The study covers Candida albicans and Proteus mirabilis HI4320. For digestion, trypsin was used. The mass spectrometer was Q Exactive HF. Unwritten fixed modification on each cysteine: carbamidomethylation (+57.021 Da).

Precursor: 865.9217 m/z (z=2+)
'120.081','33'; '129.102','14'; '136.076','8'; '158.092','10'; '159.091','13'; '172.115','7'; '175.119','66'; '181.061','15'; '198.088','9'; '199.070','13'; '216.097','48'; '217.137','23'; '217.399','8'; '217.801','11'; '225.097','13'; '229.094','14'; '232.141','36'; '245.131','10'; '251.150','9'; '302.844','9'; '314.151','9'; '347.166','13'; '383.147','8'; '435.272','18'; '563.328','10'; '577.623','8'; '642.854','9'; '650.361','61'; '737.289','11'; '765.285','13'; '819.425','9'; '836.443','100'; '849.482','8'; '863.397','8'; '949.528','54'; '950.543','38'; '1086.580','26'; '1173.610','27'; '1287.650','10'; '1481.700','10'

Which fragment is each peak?
y6 (836.443), y1 (175.119), y5 (650.361), y7 (949.528), b2 (216.097), immonium F (120.081), y9 (1173.610), y8 (1086.580), y3 (435.272), internal-NN (229.094), b7-17 (765.285), b2-17 (199.070), immonium W (159.091), internal-SH (225.097), y1-17 (158.092), y10 (1287.650), y4 (563.328), b2-18 (198.088), internal-HL (251.150), y6-17 (819.425), b7-17^2+ (383.147)

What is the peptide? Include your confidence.
1) SQNNNSHLWSQFIR	99%

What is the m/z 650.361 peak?
What appears at m/z 650.361 is y5, namely the last 5 residues (SQFIR), charge 1+.

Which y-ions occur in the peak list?
y1, y3, y4, y5, y6, y7, y8, y9 and y10.

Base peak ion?
The peak at m/z 836.443 is y6: the last 6 residues (WSQFIR), charge 1+.

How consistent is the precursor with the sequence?
The error is +0.2 ppm, given a calculated m/z of 865.9215.